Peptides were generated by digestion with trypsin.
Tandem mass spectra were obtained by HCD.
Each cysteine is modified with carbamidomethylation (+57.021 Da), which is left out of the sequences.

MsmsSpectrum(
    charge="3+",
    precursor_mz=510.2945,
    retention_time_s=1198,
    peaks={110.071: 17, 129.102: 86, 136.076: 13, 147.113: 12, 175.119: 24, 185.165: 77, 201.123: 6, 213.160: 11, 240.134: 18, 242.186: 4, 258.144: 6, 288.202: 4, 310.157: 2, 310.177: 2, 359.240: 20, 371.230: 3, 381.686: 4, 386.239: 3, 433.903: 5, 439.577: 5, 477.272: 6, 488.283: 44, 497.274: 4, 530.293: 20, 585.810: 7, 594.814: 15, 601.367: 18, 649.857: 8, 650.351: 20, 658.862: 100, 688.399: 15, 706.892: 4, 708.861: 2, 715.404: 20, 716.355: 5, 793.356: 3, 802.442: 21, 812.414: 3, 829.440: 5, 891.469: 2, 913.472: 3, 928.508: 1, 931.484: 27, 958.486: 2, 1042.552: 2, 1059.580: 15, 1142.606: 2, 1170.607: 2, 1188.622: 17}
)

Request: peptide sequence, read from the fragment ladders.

The precursor sits at m/z 510.2945 with charge 3+, so the neutral mass is 1527.862 Da.

Starting from water plus a proton (19.018), the y series reads from the C-terminus:
y1 175.119: +156.101 = R
y2 288.202: +113.083 = L/I
y3 359.240: +71.038 = A
y4 488.283: +129.043 = E
y5 601.367: +113.084 = L/I
y6 688.399: +87.032 = S
y7 802.442: +114.043 = N
y8 931.484: +129.042 = E
y9 1059.580: +128.096 = K
y10 1188.622: +129.042 = E
Subtract the last y ion from the whole peptide (MH+): 340.25 = a gap, left open

b-ion ladder, read starting at the N-terminus, from a single proton (1.007):
b2 213.160: +212.153 = a gap that may be L/I + V (this step gives no order)
b 928.508: +715.348 = a gap, left open

The complement of y 1188.622 lies 128.09 from b 213.160: K

That gives [212.153 Da]KEKENSLEALR; these steps do not settle the rest. Each L may be isoleucine.

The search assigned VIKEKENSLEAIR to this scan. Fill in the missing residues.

VI weighs 212.152, for the gap of 212.153.
Its calculated mass is 1527.862 Da, and the precursor gives 1527.862.

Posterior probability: 99%
Peak annotations:
mz,ion
175.119,y1
185.165,a2
201.123,SL internal
213.160,b2
240.134,KE-H2O internal
242.186,IK internal
258.144,KE internal
288.202,y2
359.240,y3
371.230,IKE internal
386.239,KEK internal
439.577,y11 3+
477.272,y12 3+
488.283,y4
530.293,y9 2+
594.814,y10 2+
601.367,y5
649.857,y11-H2O 2+
650.351,y11-NH3 2+
658.862,y11 2+
688.399,y6
706.892,y12-NH3 2+
715.404,y12 2+
802.442,y7
913.472,y8-H2O
928.508,b8
931.484,y8
1042.552,y9-NH3
1059.580,y9
1170.607,y10-H2O
1188.622,y10